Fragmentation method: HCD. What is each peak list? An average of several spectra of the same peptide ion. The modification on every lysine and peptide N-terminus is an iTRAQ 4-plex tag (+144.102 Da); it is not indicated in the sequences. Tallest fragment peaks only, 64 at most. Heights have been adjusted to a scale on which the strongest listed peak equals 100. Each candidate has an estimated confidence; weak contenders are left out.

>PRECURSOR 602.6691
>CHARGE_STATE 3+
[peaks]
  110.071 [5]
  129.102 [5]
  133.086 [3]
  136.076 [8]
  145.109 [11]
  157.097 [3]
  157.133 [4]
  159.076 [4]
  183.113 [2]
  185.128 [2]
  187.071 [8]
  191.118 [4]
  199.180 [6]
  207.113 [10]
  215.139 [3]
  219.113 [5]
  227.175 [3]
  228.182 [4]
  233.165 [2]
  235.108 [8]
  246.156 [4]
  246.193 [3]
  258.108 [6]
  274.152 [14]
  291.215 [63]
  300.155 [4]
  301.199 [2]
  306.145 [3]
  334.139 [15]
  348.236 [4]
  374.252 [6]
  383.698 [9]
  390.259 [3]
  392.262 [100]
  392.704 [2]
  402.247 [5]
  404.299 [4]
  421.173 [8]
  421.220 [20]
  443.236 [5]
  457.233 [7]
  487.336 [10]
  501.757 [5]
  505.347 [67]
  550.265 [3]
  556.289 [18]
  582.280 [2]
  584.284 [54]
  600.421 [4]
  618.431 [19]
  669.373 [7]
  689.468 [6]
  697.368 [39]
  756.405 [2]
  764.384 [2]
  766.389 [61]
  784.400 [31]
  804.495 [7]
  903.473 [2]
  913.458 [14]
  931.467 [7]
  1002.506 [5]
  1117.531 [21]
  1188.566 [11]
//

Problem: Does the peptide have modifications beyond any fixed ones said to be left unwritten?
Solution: No reportable modification.

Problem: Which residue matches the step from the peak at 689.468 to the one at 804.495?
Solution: Gap 115.027: aspartate (D), residue mass 115.027.

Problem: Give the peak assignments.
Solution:
immonium Y	136.08
tag ion	145.11
int. AL-28	157.13
int. AD-28	159.08
int. AL	185.13
int. AD	187.07
int. FA-28	191.12
int. LL-28	199.18
int. SF-28	207.11
int. LT	215.14
int. FA	219.11
int. LL	227.18
int. SF	235.11
a(1)	246.16
int. ADA	258.11
b(1)	274.15
y(1)	291.22
int. DAL	300.16
int. SFA	306.15
int. FAD	334.14
y(2)-18	374.25
y(2)	392.26
int. SFAD	421.17
b(2)	421.22
y(3)-18	487.34
y(3)	505.35
a(3)	556.29
b(3)	584.28
y(4)-18	600.42
y(4)	618.43
a(4)	669.37
y(5)	689.47
b(4)	697.37
a(5)	756.41
b(5)-18	766.39
b(5)	784.40
y(6)	804.50
a(6)	903.47
b(6)-18	913.46
b(6)	931.47
b(7)	1002.51
b(8)	1117.53
b(9)	1188.57

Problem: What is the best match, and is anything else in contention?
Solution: EFYLSFADALLTK
Certainty: firm, 99%

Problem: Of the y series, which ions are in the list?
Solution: y1, y2, y3, y4, y5 and y6.

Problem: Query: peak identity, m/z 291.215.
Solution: m/z 291.215 is assigned as y(1), that is, the last residue (K), charge 1+.

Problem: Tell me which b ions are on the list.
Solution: b1, b2, b3, b4, b5, b6, b7, b8 and b9.